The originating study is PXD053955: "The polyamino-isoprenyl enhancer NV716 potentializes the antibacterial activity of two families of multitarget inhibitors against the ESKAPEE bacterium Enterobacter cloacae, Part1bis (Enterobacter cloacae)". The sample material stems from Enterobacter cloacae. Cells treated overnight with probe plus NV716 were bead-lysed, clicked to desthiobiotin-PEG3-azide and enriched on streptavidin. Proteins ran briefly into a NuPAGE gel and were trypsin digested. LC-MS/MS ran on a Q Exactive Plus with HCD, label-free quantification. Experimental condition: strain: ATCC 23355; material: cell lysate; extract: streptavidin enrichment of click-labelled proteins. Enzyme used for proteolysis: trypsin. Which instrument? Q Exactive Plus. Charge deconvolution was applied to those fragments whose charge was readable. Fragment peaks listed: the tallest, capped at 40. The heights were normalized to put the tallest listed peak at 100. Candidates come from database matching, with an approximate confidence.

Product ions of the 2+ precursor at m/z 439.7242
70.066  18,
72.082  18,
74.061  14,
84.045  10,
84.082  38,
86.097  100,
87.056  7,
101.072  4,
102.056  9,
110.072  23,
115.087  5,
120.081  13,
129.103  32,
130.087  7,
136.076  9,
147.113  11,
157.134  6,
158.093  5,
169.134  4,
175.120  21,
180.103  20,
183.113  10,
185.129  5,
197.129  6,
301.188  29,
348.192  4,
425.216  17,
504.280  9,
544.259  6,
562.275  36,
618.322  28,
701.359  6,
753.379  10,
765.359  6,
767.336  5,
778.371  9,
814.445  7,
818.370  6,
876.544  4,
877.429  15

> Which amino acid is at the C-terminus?
Arginine, symbol R.

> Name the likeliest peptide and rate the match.
LM(+15.99)NSLER
How sure: secure, 99%
Could also be: n/a

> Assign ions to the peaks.
imm. E-H2O (84.045) | imm. L/I (86.097) | imm. N (87.056) | imm. E (102.056) | y1-NH3 (158.093) | y1 (175.120) | b2-CH4SO (197.129) | y4 (504.280) | y5 (618.322) | y6-CH4SO (701.359) | y6 (765.359)